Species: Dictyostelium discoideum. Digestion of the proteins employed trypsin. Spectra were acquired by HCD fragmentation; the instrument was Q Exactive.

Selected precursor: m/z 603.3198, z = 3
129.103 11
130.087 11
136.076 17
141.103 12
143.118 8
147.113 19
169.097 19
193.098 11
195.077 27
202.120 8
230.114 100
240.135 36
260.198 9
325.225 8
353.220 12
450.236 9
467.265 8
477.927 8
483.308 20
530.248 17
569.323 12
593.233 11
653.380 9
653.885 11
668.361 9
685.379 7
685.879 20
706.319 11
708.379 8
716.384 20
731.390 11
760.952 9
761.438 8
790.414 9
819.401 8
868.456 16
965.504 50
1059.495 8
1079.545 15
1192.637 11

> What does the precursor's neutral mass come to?
Mass (neutral) 1806.938 Da, computed as (m/z − 1.00728) × 3.

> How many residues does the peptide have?
The peptide has 16 residues.

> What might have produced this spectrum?
* TQFPAALNPHQDDILK [0.99]

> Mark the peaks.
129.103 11 y1-18
130.087 11 y1-17
136.076 17 ?
141.103 12 int. PA-28
143.118 8 ?
147.113 19 y1
169.097 19 int. PA
193.098 11 ?
195.077 27 ?
202.120 8 a2
230.114 100 b2
240.135 36 int. PAA
260.198 9 y2
325.225 8 ?
353.220 12 int. PAAL
450.236 9 ?
467.265 8 int. PAALN
477.927 8 y13(3+)
483.308 20 ?
530.248 17 ?
569.323 12 ?
593.233 11 int. PHQDD
653.380 9 ?
653.885 11 ?
668.361 9 ?
685.379 7 ?
685.879 20 ?
706.319 11 int. PHQDDI
708.379 8 ?
716.384 20 y13(2+)
731.390 11 y6
760.952 9 ?
761.438 8 ?
790.414 9 ?
819.401 8 ?
868.456 16 y7
965.504 50 y8
1059.495 8 ?
1079.545 15 y9
1192.637 11 y10